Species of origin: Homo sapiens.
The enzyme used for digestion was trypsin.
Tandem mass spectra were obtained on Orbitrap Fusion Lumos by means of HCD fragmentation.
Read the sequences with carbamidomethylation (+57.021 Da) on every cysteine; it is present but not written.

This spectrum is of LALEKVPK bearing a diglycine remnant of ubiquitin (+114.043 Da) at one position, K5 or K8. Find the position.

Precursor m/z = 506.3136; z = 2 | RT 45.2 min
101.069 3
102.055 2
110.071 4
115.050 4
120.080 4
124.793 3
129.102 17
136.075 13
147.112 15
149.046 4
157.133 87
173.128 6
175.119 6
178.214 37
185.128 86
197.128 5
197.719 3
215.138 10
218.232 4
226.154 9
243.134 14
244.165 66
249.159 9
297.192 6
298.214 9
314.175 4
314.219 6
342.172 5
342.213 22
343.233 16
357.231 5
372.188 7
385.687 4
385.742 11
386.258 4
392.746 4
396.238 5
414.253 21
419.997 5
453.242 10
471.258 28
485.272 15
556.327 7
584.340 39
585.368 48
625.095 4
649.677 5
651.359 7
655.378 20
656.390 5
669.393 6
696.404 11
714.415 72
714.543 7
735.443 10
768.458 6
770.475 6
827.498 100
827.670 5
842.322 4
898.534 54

The evidence from y1 at 147.112, y2 at 244.165 and y3 at 343.233 fits K5 and not K8. Modification site K5, peptide LALEK[GG]VPK.

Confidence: 0.99
What each peak is: {"immonium E": 102.055, "y1-H2O": 129.102, "y1": 147.112, "a2": 157.133, "b2": 185.128, "VP internal": 197.128, "LE-CO internal": 215.138, "y2-H2O": 226.154, "LE internal": 243.134, "y2": 244.165, "b3": 298.214, "K[GG]V-CO internal": 314.219, "K[GG]V internal": 342.213, "y3": 343.233, "EK[GG] internal": 372.188, "y6 2+": 414.253, "EK[GG]V-H2O internal": 453.242, "EK[GG]V internal": 471.258, "LEK[GG] internal": 485.272, "LEK[GG]V internal": 584.340, "y4": 585.368, "b5": 669.393, "y5-H2O": 696.404, "y5": 714.415, "b6": 768.458, "y6": 827.498, "y7": 898.534}